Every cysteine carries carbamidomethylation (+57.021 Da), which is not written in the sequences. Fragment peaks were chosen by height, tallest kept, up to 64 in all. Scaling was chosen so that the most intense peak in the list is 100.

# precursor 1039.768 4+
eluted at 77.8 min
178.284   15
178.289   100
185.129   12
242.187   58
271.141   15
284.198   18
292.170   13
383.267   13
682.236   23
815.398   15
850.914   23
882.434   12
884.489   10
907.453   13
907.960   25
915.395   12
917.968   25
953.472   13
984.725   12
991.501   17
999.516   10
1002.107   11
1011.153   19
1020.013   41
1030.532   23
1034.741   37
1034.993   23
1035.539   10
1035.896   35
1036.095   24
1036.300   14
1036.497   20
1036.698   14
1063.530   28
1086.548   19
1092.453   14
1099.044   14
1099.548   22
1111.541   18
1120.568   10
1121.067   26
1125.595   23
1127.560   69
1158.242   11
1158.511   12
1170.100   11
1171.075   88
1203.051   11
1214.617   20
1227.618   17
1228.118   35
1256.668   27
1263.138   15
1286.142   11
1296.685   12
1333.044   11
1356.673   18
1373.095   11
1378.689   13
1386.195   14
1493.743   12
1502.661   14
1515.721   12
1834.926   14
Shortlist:
1. LAVVSTANQDSPLM[Oxidation]GEAISGASGFPIMGLDVWEHAYYLK at M+2: 90%
Modified residues: oxidation on M14; Calculated mass: 4153.0177 Da; Protein match: Superoxide dismutase [Mn] (sodA, P00448); Location: 139-177; Taxon: Escherichia coli; Observed mass: 4155.043 Da (M+2 peak); Stretches of unproven order: L1-A2, S5-Q9, P12-L13, M14-E16, P25-M27, G28-K39
Fragment matches: 1493.743 y12; 1834.926 y15; 917.968 y15++; 991.501 y16++; 1020.013 y17++; 1063.530 y18++; 1099.044 y19++; 1127.560 y20++; 1171.075 y21++; 1227.618 y22++; 1263.138 y23++; 185.129 b2; 284.198 b3; 383.267 b4; 884.489 b9; 999.516 b10; 1086.548 b11; 1296.685 b13; 242.187 y2-H2O; 1099.548 y19++ 13C; 1228.118 y22++ 13C

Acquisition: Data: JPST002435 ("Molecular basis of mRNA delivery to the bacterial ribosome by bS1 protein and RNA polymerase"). The sample was obtained from Escherichia coli. Recorded for this sample: fraction: peptide SEC fraction 5. Digest: trypsin. MS2 spectra: HCD, acquired on Orbitrap Fusion Lumos.